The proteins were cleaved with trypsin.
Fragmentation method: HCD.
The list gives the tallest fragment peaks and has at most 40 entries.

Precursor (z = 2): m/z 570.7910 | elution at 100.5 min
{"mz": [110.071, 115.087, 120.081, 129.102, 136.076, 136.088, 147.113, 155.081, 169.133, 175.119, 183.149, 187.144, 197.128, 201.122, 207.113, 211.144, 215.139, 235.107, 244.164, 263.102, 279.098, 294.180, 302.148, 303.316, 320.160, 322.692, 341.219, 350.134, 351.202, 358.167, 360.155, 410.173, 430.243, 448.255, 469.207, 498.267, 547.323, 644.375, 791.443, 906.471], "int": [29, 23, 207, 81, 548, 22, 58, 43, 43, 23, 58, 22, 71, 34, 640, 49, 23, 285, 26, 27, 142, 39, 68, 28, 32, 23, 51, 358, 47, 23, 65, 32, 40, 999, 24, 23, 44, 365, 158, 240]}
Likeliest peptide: AYDFPVPGFK
Match confidence: 0.99
Mods: none | Molecular formula: C57H77N11O14 | Calculated mass: 1139.5651 Da | Bond coverage: 8 of 9
Ion assignments: 120.081 immonium F, 129.102 y1-H2O, 136.076 immonium Y, 147.113 y1, 155.081 internal PG, 169.133 internal PV-CO, 197.128 internal PV, 207.113 a2, 235.107 b2, 263.102 internal DF, 279.098 internal YD, 294.180 y2, 302.148 internal PGF, 322.692 y6++, 350.134 b3, 351.202 y3, 360.155 internal DFP, 430.243 y4-H2O, 448.255 y4, 498.267 internal PVPGF, 547.323 y5, 644.375 y6, 791.443 y7, 906.471 y8